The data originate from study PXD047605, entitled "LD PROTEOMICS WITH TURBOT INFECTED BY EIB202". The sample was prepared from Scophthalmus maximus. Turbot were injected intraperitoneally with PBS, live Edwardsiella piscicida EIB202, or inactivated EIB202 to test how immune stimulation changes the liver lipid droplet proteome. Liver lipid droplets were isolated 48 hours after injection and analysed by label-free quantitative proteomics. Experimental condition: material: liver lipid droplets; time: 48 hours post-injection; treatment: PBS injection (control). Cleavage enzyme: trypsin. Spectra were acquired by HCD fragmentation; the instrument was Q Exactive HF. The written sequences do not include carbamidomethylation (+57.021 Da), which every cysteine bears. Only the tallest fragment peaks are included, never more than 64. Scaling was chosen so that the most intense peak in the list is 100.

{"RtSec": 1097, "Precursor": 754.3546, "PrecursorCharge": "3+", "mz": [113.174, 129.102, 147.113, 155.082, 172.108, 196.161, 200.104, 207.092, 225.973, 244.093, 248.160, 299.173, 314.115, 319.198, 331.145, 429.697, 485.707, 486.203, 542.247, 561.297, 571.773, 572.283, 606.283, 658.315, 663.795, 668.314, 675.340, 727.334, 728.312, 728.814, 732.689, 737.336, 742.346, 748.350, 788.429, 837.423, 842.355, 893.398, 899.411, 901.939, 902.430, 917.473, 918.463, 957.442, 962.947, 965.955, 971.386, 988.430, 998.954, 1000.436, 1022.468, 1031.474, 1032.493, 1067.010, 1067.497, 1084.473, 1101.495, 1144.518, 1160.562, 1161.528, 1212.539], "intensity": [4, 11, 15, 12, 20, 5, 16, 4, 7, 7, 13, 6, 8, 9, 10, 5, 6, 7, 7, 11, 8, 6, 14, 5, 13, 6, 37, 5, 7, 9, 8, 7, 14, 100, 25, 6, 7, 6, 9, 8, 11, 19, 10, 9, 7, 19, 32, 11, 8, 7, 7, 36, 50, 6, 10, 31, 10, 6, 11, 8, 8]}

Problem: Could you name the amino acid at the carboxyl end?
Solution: Lysine, i.e. K.

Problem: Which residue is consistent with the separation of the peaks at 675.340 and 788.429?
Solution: Difference 113.089, in line with leucine or isoleucine (L/I) (residue mass 113.084).

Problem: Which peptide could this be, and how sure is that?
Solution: QAMQERDELQDEINNQATK - 0.99

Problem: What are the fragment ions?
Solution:
m/z 147.113: y1+
m/z 248.160: y2+
m/z 319.198: y3+
m/z 561.297: y5+
m/z 675.340: y6+
m/z 788.429: y7+
m/z 917.473: y8+
m/z 1032.493: y9+
m/z 1160.562: y10+
m/z 837.423: y14++
m/z 901.939: y15++
m/z 965.955: y16++
m/z 1031.474: y17++
m/z 1067.010: y18++
m/z 200.104: b2+
m/z 331.145: b3+
m/z 988.430: b8+
m/z 1101.495: b9+
m/z 129.102: y1-H2O+
m/z 658.315: y6-NH3+
m/z 571.773: y10-H2O++
m/z 957.442: y16-NH3++
m/z 1022.468: y17-H2O++
m/z 314.115: b3-NH3+
m/z 842.355: b7-NH3+
m/z 971.386: b8-NH3+
m/z 485.707: b8-H2O++
m/z 486.203: b8-NH3++
m/z 1084.473: b9-NH3+
m/z 542.247: b9-H2O++
m/z 1212.539: b10-NH3+
m/z 606.283: b10-H2O++
m/z 663.795: b11-H2O++
m/z 728.312: b12-H2O++
m/z 728.814: b12-NH3++
m/z 998.954: b17-NH3++
m/z 172.108: a2+
m/z 748.350: p-H2O+++
m/z 244.093: QD internal

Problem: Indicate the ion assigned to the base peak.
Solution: It is p-H2O+++ at m/z 748.350: the whole peptide after loss of water.